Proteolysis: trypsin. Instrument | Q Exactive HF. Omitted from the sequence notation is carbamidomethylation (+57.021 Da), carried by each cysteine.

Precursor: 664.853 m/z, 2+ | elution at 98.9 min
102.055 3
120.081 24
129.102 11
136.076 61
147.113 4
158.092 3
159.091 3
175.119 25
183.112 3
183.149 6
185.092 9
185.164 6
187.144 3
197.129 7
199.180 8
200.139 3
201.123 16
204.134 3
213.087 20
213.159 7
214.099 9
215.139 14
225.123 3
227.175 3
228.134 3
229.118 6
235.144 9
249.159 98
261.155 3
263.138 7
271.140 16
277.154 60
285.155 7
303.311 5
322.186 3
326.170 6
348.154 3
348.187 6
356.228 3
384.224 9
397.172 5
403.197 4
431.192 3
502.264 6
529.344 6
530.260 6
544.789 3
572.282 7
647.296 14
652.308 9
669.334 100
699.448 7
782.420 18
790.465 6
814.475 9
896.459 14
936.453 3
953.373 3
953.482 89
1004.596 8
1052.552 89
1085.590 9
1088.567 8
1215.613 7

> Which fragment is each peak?
175.119  y1
322.186  y2
572.282  y4
669.334  y5
782.420  y6
896.459  y7
953.482  y8
1052.552  y9
1215.613  y10
277.154  b2
158.092  y1-NH3
652.308  y5-NH3
936.453  y8-NH3
530.260  b5-NH3
249.159  a2
200.139  int. NL-CO
228.134  int. NL
235.144  int. YV-CO
263.138  int. YV
271.140  int. VGN
285.155  int. GNL
348.154  int. PYS
384.224  int. VGNL
120.081  imm F
136.076  imm Y

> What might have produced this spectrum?
LYVGNLPYSFR (secure)